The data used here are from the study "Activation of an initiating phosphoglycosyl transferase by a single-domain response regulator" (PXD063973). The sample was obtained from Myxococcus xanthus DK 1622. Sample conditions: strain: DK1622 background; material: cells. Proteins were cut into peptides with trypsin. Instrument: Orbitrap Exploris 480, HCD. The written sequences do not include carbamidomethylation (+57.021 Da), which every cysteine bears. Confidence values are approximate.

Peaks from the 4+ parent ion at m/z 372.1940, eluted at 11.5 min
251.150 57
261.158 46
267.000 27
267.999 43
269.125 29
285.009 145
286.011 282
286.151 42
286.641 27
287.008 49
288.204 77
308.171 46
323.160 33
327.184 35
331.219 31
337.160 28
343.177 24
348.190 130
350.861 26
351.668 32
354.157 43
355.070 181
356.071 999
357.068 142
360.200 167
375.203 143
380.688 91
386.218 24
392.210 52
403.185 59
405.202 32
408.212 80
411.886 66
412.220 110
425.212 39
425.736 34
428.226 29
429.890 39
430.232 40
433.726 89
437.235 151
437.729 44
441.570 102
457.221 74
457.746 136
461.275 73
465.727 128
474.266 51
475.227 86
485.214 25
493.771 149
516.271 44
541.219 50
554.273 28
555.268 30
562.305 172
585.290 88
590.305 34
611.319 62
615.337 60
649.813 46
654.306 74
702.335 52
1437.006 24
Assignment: YAQHLIGEQDRR, strong
Mods: none
Chemical formula: C63H100N22O20
Calculated mass: 1484.7484 Da
Precursor error: -1.0 ppm
Share of listed intensity explained: 14%
Bonds covered: 6 of 11
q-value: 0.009
Protein match: CBS domain protein (MXAN_4236, Q1D4L2)
Protein positions: 124-135
Organism: Myxococcus xanthus
Order taken from the database: A2-Q3, E8-D10
Fragment matches: 331.219 -> y2 | 380.688 -> y6++ | 493.771 -> y8++ | 562.305 -> y9++ | 375.203 -> y9+++ | 441.570 -> y11+++ | 392.210 -> b7++ | 428.226 -> y7-H2O++